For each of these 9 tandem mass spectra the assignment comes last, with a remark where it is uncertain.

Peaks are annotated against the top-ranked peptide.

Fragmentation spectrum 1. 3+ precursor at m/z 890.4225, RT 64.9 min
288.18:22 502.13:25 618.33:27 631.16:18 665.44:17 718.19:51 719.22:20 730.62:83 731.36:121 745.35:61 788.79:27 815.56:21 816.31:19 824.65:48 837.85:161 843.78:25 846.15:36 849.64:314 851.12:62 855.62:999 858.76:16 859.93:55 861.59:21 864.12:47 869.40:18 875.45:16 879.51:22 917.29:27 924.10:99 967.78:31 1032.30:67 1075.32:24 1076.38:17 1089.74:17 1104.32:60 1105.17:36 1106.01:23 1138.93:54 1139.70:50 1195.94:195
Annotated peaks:
618.33 y3 +EIK(tmt)
718.19 y10^2
917.29 b7
1032.30 b8 +D
731.36 b12^2
Interpretation: (tmt)-ELSDDAGDVTN(deam)DEEEEAEIK(tmt) with an M+2 precursor
Probability: 25%
Other contenders: (tmt)-ELSDDAGDVTNDEEEEAEIK(tmt) with an M+3 precursor 20%
A deamidated peptide is hard to tell from a heavier isotope of the unmodified one.

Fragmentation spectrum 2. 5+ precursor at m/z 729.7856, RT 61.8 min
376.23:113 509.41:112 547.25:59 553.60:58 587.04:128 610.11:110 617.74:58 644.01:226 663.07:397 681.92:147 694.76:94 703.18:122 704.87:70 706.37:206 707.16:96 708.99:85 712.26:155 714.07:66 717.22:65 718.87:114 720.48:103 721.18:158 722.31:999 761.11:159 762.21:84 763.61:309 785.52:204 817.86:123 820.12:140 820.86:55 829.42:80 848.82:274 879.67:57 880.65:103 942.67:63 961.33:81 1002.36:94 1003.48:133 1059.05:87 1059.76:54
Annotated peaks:
376.23 y1 +K(tmt)
617.74 y6^2
681.92 y7^2 +Q
763.61 y8^2 +Y
820.12 y9^2 +L
942.67 y12^2 +STG
829.42 b13^2
1002.36 b17^2
1059.05 b18^2 +L
Interpretation: (tmt)-QGFPDRESPVSDLTSTGLYQDK(tmt)QEEK(tmt) with an M+3 precursor
Probability: 90%
Formula: C150[13C]12H256N37[15N]3O54 | Bonds covered: 7 of 25 | Residues whose order the peaks leave open: Q1-L13, S15-G17, D21-E25

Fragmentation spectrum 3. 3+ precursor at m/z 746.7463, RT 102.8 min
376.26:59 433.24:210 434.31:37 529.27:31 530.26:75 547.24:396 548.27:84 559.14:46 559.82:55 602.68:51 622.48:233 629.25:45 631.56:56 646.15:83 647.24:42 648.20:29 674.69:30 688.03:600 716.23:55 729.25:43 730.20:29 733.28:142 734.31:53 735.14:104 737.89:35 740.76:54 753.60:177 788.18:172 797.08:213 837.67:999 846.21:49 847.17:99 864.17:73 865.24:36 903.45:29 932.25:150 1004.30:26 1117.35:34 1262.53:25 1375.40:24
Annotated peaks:
376.26 y1 +K(tmt)
433.24 y2 +G
547.24 y3 +N
646.15 y4 +V
733.28 y5 +S
1004.30 b7
1117.35 b8 +L
559.14 b8^2
602.68 b9^2 +S
631.56 b10^2 +G
688.03 b11^2 +I
753.60 b12^2 +M
797.08 b13^2 +S
903.45 b15^2 +VN
932.25 b16^2 +G
529.27 y3-H2O
530.26 y3-NH3
629.25 y4-NH3
716.23 y5-NH3
847.17 y6-NH3
622.48 b10-H2O^2
837.67 b14-H2O^2
740.76 precursor-H2O^3
434.31 y2+i
548.27 y3+i
647.24 y4+i
734.31 y5+i
Interpretation: (tmt)-TGLTEC(cam)ILSGIMSVNGK(tmt)
Probability: 99%
Formula: C90[13C]8H170N22[15N]2O30S2 | Mass error: +0.2 ppm | Bonds covered: 10 of 16 | Specificity: one end was not made by the enzyme | Residues whose order the peaks leave open: T1-I7

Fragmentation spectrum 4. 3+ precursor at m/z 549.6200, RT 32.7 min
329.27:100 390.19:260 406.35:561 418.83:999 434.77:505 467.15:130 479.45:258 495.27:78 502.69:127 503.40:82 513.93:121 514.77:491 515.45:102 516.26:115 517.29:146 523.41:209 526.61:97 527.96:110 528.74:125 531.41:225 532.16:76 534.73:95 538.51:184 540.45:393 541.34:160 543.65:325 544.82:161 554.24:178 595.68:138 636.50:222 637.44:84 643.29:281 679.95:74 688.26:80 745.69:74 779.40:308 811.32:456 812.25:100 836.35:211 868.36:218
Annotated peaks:
329.27 y3 +GPR
643.29 y6 +GEQ
811.32 y8 +PA
406.35 y8^2
868.36 y9 +G
434.77 y9^2
554.24 b4
779.40 b6 +PQ
836.35 b7 +G
418.83 b7^2
467.15 b8^2 +P
502.69 b9^2 +A
531.41 b10^2 +G
595.68 b11^2 +E
688.26 b13^2 +QG
543.65 precursor-H2O^3
812.25 y8+i
Interpretation: (tmt)-GPP(ox)GPQGPAGEQGPR
Probability: 35%

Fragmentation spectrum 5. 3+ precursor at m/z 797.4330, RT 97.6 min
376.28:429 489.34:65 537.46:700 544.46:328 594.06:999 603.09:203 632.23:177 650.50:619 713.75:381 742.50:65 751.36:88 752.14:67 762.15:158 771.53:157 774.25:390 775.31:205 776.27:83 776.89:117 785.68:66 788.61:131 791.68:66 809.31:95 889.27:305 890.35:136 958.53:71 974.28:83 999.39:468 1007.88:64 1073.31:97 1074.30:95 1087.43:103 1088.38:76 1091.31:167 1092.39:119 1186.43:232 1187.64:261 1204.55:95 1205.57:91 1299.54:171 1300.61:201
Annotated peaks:
376.28 y1 +K(tmt)
774.25 y5
889.27 y6 +D
1091.31 y7 +W(ox)
1204.55 y8 +I
974.28 b8
1087.43 b9 +L
544.46 b9^2
1186.43 b10 +V
594.06 b10^2
1299.54 b11 +I
650.50 b11^2
751.36 b12^2 +W(ox)
809.31 b13^2 +D
958.53 b16^2 +PDS
1007.88 b17^2 +V
1073.31 y7-H2O
742.50 b12-H2O^2
775.31 y5+i
890.35 y6+i
1088.38 b9+i
1092.39 y7+i
Interpretation: (tmt)-ISVGSDADLVIW(ox)DPDSVK(tmt)
Probability: 40%

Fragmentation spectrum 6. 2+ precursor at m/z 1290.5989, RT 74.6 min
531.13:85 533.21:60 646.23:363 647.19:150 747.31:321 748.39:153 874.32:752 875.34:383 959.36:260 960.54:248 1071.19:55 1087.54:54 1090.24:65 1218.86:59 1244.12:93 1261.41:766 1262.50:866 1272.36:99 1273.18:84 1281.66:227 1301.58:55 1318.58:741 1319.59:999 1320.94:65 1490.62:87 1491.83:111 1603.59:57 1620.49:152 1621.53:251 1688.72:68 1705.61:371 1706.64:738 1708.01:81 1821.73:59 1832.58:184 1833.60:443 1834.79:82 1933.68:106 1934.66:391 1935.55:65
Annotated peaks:
533.21 y5
646.23 y6 +I
747.31 y7 +T
959.36 y9 +PD
1087.54 y10 +Q
1318.58 y13 +GSS
1490.62 y15 +GD
1705.61 y17 +SQ
531.13 b3 +(tmt)-DGE
874.32 b6 +DLD
1261.41 b10
1620.49 b14
1832.58 b16 +PD
1933.68 b17 +T
1301.58 y13-NH3
1688.72 y17-NH3
1603.59 b14-NH3
647.19 y6+i
748.39 y7+i
875.34 b6+i
Interpretation: (tmt)-DGEDLDSQGDGSSQPDTISIASR with an M+1 precursor
Probability: 85%
Other contenders: (tmt)-DGEDLDSQ(deam)GDGSSQPDTISIASR 10%
A deamidated peptide is hard to tell from a heavier isotope of the unmodified one.
Formula: C100[13C]4H168N29[15N]O46 | Bonds covered: 9 of 22 | Residues whose order the peaks leave open: D1-E3, D4-D6, S7-Q8, G9-D10, G11-S13, P15-D16, S19-R23

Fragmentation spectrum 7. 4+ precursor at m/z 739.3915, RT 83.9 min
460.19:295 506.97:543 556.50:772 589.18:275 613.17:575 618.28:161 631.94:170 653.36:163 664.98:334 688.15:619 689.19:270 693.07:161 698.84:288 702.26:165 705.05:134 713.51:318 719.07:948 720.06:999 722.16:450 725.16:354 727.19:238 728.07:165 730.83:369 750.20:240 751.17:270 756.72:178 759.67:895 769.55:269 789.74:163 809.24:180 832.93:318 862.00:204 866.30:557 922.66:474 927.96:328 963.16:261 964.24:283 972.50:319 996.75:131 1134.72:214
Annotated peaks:
460.19 y4
589.18 y5 +E
702.26 y6 +L
759.67 y13^2
809.24 y14^2 +V
866.30 y15^2 +N
922.66 y16^2 +L
688.15 b5
719.07 b12^2
832.93 b14^2 +PE
996.75 b17^2 +TQV
963.16 y8 or y17-H2O^2
689.19 b5+i
Interpretation: (tmt)-STQAAPQVVLNVPETQVTC(cam)LEN(deam)GLR
Probability: 85%
Formula: C123[13C]4H213N34[15N]O43S | Mass error: -0.4 ppm | Bonds covered: 10 of 24 | Residues whose order the peaks leave open: S1-A5, P6-V9, P13-E14, T15-V17, T18-C19, N22-R25

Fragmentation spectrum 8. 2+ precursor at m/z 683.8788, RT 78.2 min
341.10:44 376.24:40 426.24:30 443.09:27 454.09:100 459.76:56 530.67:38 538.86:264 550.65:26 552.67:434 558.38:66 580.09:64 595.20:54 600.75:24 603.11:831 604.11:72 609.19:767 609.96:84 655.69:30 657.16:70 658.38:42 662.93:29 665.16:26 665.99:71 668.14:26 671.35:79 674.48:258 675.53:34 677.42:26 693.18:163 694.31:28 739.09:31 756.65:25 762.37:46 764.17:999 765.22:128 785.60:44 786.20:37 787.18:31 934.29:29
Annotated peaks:
603.11 y5
443.09 b2 +(tmt)-NV
580.09 b3 +H
693.18 b4 +L
764.17 b5 +A
552.67 b8^2 +PGW
609.19 b9^2 +L
665.16 a4
604.11 y5+i
694.31 b4+i
765.22 b5+i
Interpretation: (tmt)-NVHLAPGWLM
Probability: 99%
Formula: C61[13C]4H100N15[15N]O14S | Mass error: +0.0 ppm | Bonds covered: 6 of 9 | Specificity: one end was not made by the enzyme | Residues whose order the peaks leave open: N1-V2, P6-W8

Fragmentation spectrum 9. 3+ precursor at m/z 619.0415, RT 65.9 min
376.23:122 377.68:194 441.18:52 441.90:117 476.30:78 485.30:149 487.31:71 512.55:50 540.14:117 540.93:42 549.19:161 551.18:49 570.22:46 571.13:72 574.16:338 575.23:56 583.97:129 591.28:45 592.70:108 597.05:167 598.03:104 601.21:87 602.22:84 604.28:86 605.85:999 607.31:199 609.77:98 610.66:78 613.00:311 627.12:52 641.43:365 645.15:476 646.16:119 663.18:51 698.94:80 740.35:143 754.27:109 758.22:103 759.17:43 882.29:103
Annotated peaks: nothing assigned
Interpretation: unassigned

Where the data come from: The material is from Mus musculus. Proteins were proteolysed with trypsin. These are CID spectra. Expect fragment mass errors of up to 0.5 m/z.